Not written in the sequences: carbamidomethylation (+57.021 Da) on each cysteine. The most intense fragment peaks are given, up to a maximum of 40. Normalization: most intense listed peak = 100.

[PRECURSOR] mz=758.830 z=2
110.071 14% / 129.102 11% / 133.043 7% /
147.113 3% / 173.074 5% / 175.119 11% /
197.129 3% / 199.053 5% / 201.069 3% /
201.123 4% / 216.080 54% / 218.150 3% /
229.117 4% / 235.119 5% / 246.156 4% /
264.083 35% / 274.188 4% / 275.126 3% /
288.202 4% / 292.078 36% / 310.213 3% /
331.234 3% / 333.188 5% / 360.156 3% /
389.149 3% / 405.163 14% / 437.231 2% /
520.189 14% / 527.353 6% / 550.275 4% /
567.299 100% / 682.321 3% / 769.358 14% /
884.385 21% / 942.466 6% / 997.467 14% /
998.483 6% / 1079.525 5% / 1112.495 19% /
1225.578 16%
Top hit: CMLDIDSDPHSAR (99%)
Modified residues: only the fixed ones | Formula: C60H97N19O23S2 | Bond coverage: 10 of 12 | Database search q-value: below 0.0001 | Protein match: Pyruvate kinase (DPMN_181123, A0A9D4I507) | Residues: 87-99 | Order taken from the database: C1-M2, P9-H10
Fragment assignments: 175.119: y1 +R | 246.156: y2 +A | 333.188: y3 +S | 567.299: y5 +PH | 682.321: y6 +D | 769.358: y7 +S | 884.385: y8 +D | 997.467: y9 +I | 1112.495: y10 +D | 1225.578: y11 +L | 292.078: b2 +CM | 405.163: b3 +L | 520.189: b4 +D | 550.275: y5-NH3 | 133.043: a1 | 264.083: a2 | 201.123: internal-LD-CO | 229.117: internal-LD | 235.119: internal-PH | 360.156: internal-MLD | 110.071: imm H

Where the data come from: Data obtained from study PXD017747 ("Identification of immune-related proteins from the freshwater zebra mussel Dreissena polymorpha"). The material is from Dreissena polymorpha. Digest: trypsin. Analysis was carried out on Q Exactive HF.